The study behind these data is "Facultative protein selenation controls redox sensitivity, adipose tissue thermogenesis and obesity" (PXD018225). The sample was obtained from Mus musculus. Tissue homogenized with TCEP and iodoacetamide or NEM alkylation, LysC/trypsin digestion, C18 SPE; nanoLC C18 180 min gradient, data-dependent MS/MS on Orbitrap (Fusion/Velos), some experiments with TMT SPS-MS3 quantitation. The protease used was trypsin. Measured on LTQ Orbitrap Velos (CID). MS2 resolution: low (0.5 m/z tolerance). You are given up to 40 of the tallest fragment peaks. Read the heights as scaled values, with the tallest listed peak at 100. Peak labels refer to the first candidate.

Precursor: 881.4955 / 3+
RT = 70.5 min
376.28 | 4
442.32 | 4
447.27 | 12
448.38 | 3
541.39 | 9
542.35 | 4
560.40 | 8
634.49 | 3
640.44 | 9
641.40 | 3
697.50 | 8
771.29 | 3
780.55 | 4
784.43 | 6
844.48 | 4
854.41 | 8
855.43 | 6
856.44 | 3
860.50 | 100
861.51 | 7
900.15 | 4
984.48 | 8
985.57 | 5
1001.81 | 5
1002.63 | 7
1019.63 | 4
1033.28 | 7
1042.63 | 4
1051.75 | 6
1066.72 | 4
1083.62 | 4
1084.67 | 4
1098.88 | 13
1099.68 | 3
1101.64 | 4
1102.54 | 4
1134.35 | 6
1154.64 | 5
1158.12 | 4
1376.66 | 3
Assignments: y1 376.28, y2 447.27, y3 560.40, y5 784.43, y7 984.48, y8 1083.62, y9 1154.64, y10(2+) 634.49, y16(2+) 900.15, y19(2+) 1051.75, b2 442.32, b3 541.39, b4 640.44, b6 844.48, b9 1102.54, b14(2+) 780.55, b20(2+) 1098.88, b9-H2O 1084.67, b5 or y4 697.50, y2+i 448.38, b4+i 641.40, y7+i 985.57
Assignment: [TMT6plex]-VLVVGM[Oxidation]GNSGTDIAVEASHLAK[TMT6plex]
Assignment confidence: 99%
Modified residues: a TMT 6/10/11-plex tag on the N-terminus, oxidation on M6 and a TMT 6/10/11-plex tag on K22
Formula: C109[13C]8H198N28[15N]2O36S
Theoretical neutral mass: 2641.4515 Da
Explained intensity: 42%
Bonds covered: 13 of 21
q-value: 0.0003
Neutral mass: 2641.465 Da
Order not fixed by the main ion series: V1-L2, G5-M6, G7-S9, G10-D12, E16-A17, S18-H19